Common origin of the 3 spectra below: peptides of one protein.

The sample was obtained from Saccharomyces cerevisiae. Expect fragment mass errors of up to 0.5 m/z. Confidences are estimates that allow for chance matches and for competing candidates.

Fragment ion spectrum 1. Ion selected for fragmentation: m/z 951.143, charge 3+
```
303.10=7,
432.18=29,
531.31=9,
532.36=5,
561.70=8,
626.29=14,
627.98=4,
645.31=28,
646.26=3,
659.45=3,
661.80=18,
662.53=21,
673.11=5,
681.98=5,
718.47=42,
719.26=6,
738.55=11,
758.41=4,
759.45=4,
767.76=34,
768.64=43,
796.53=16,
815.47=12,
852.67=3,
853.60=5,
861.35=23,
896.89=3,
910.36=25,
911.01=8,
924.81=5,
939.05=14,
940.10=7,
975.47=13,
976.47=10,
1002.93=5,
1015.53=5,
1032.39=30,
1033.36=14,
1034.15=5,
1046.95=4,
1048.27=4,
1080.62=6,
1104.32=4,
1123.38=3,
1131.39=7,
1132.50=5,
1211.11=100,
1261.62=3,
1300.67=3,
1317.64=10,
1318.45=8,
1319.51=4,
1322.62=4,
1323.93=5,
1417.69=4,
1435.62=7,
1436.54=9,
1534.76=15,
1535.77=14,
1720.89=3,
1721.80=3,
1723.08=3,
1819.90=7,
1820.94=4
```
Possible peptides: {"[TMT6plex]-VLGMEEYAEALVGEVGC[Carbamidomethyl]GLNVEQR": "99%"}
Marked peaks:
```
303.10=7 = y2,
432.18=29 = y3,
531.31=9 = y4,
532.36=5 = ?,
561.70=8 = b8^2+,
626.29=14 = b9^2+,
627.98=4 = ?,
645.31=28 = y5,
646.26=3 = y5 13C,
659.45=3 = y12^2+,
661.80=18 = b10^2+,
662.53=21 = ?,
673.11=5 = ?,
681.98=5 = ?,
718.47=42 = b11^2+,
719.26=6 = ?,
738.55=11 = ?,
758.41=4 = y6,
759.45=4 = ?,
767.76=34 = b12^2+,
768.64=43 = ?,
796.53=16 = b13^2+,
815.47=12 = y7,
852.67=3 = ?,
853.60=5 = ?,
861.35=23 = b14^2+,
896.89=3 = ?,
910.36=25 = b15^2+,
911.01=8 = ?,
924.81=5 = ?,
939.05=14 = b16^2+,
940.10=7 = ?,
975.47=13 = y8,
976.47=10 = y8 13C,
1002.93=5 = ?,
1015.53=5 = y9-NH3,
1032.39=30 = y9,
1033.36=14 = y9 13C,
1034.15=5 = ?,
1046.95=4 = y19^2+,
1048.27=4 = ?,
1080.62=6 = ?,
1104.32=4 = ?,
1123.38=3 = ?,
1131.39=7 = ?,
1132.50=5 = ?,
1211.11=100 = ?,
1261.62=3 = ?,
1300.67=3 = y12-NH3,
1317.64=10 = y12,
1318.45=8 = y12 13C,
1319.51=4 = ?,
1322.62=4 = b10,
1323.93=5 = ?,
1417.69=4 = b11-H2O,
1435.62=7 = b11,
1436.54=9 = ?,
1534.76=15 = b12,
1535.77=14 = b12 13C,
1720.89=3 = b14,
1721.80=3 = b14 13C,
1723.08=3 = ?,
1819.90=7 = b15,
1820.94=4 = b15 13C
```

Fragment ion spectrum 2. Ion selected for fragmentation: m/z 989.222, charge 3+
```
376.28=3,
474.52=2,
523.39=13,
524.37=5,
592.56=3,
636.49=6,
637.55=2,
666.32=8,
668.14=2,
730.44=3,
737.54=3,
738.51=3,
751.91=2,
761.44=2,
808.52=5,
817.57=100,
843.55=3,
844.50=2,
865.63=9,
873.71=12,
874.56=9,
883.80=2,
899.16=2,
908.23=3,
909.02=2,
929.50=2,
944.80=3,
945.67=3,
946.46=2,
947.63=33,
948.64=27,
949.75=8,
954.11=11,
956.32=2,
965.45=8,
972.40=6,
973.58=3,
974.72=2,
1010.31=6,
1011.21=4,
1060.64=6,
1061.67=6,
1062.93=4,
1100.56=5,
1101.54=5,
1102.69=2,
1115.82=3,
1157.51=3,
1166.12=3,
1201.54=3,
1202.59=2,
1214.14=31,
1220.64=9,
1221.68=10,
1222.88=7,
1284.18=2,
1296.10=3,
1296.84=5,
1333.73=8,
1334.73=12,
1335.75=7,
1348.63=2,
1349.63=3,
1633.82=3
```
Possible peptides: {"[TMT6plex]-GVDASALEGATFGNILC[Carbamidomethyl]LPLTIFK[TMT6plex]": "99%"}
Marked peaks:
```
376.28=3 = y1,
474.52=2 = y6^2+,
523.39=13 = y2,
524.37=5 = y2 13C,
592.56=3 = ?,
636.49=6 = y3,
637.55=2 = y3 13C,
666.32=8 = ?,
668.14=2 = ?,
730.44=3 = b6,
737.54=3 = y4,
738.51=3 = ?,
751.91=2 = ?,
761.44=2 = ?,
808.52=5 = ?,
817.57=100 = ?,
843.55=3 = b7,
844.50=2 = b7 13C,
865.63=9 = ?,
873.71=12 = b16^2+,
874.56=9 = ?,
883.80=2 = ?,
899.16=2 = ?,
908.23=3 = ?,
909.02=2 = ?,
929.50=2 = ?,
944.80=3 = ?,
945.67=3 = ?,
946.46=2 = ?,
947.63=33 = y6,
948.64=27 = ?,
949.75=8 = ?,
954.11=11 = ?,
956.32=2 = ?,
965.45=8 = ?,
972.40=6 = b8,
973.58=3 = b8 13C,
974.72=2 = ?,
1010.31=6 = ?,
1011.21=4 = ?,
1060.64=6 = y7,
1061.67=6 = ?,
1062.93=4 = ?,
1100.56=5 = b10,
1101.54=5 = ?,
1102.69=2 = ?,
1115.82=3 = ?,
1157.51=3 = ?,
1166.12=3 = ?,
1201.54=3 = b11,
1202.59=2 = ?,
1214.14=31 = ?,
1220.64=9 = y8,
1221.68=10 = ?,
1222.88=7 = ?,
1284.18=2 = ?,
1296.10=3 = ?,
1296.84=5 = ?,
1333.73=8 = y9,
1334.73=12 = ?,
1335.75=7 = ?,
1348.63=2 = b12,
1349.63=3 = ?,
1633.82=3 = ?
```

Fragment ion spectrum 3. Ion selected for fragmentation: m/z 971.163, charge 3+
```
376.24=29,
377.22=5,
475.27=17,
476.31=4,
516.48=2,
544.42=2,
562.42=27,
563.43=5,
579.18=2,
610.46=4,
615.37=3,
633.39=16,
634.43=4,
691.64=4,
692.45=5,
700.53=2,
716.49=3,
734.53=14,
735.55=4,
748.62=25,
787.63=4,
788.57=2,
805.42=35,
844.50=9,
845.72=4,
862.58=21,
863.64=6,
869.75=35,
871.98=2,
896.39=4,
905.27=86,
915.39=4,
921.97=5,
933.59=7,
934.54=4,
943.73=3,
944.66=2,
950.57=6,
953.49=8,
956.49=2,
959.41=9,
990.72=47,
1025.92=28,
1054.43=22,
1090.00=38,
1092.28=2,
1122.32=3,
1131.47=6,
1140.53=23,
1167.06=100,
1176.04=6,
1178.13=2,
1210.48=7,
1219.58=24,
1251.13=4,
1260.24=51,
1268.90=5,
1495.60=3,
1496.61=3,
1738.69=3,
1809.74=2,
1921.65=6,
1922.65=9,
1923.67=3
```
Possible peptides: {"[TMT6plex]-C[Carbamidomethyl]DSSENPAEYILEAIGAGATASVK[TMT6plex]": "99%"}
Marked peaks:
```
376.24=29 = y1,
377.22=5 = y1 13C,
475.27=17 = y2,
476.31=4 = y2 13C,
516.48=2 = ?,
544.42=2 = y3-H2O,
562.42=27 = y3,
563.43=5 = y3 13C,
579.18=2 = ?,
610.46=4 = ?,
615.37=3 = y4-H2O,
633.39=16 = y4,
634.43=4 = y4 13C,
691.64=4 = ?,
692.45=5 = ?,
700.53=2 = ?,
716.49=3 = y5-H2O,
734.53=14 = y5,
735.55=4 = y5 13C,
748.62=25 = b11^2+,
787.63=4 = y6-H2O,
788.57=2 = y6-H2O 13C,
805.42=35 = y6,
844.50=9 = y7-H2O,
845.72=4 = ?,
862.58=21 = y7,
863.64=6 = y7 13C,
869.75=35 = b13^2+,
871.98=2 = ?,
896.39=4 = ?,
905.27=86 = b14^2+,
915.39=4 = ?,
921.97=5 = ?,
933.59=7 = y8,
934.54=4 = y8 13C,
943.73=3 = ?,
944.66=2 = ?,
950.57=6 = ?,
953.49=8 = ?,
956.49=2 = ?,
959.41=9 = ?,
990.72=47 = y9,
1025.92=28 = b17^2+,
1054.43=22 = b18^2+,
1090.00=38 = b19^2+,
1092.28=2 = ?,
1122.32=3 = ?,
1131.47=6 = ?,
1140.53=23 = b20^2+,
1167.06=100 = ?,
1176.04=6 = ?,
1178.13=2 = ?,
1210.48=7 = ?,
1219.58=24 = b9,
1251.13=4 = ?,
1260.24=51 = ?,
1268.90=5 = b23^2+,
1495.60=3 = b11,
1496.61=3 = b11 13C,
1738.69=3 = ?,
1809.74=2 = ?,
1921.65=6 = ?,
1922.65=9 = ?,
1923.67=3 = ?
```

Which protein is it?
Protein SNQ2 (SNQ2, P32568).